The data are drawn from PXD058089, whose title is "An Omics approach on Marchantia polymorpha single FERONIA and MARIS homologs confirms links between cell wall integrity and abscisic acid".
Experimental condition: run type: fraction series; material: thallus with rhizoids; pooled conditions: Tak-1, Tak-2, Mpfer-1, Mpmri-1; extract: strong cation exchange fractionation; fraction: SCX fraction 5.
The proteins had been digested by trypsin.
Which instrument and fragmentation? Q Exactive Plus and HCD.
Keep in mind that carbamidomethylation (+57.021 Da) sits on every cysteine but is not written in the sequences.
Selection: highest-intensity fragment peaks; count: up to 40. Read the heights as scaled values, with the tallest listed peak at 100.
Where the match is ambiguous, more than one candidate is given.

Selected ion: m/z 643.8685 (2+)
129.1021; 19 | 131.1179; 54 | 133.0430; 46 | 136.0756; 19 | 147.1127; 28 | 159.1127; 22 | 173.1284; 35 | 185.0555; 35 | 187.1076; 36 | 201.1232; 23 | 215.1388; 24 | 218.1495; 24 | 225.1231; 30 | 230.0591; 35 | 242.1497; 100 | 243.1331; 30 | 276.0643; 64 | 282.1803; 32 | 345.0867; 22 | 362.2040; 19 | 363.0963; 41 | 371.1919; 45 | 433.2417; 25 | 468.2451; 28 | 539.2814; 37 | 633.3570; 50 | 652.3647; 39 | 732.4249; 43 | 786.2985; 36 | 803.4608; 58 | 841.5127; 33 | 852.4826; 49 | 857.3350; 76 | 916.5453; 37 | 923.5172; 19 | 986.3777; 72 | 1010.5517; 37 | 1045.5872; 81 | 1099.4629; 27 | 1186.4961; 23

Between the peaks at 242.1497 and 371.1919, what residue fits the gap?
The separation is 129.0422, consistent with glutamate (E) at residue mass 129.0426.

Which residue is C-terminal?
Lysine, K.

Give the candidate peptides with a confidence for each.
1. LQELAVSIANTK - 99%

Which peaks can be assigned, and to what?
147.1127 = y1; 362.2040 = y3; 433.2417 = y4; 633.3570 = y6; 732.4249 = y7; 803.4608 = y8; 916.5453 = y9; 1045.5872 = y10; 242.1497 = b2; 371.1919 = b3; 129.1021 = y1-18; 225.1231 = b2-17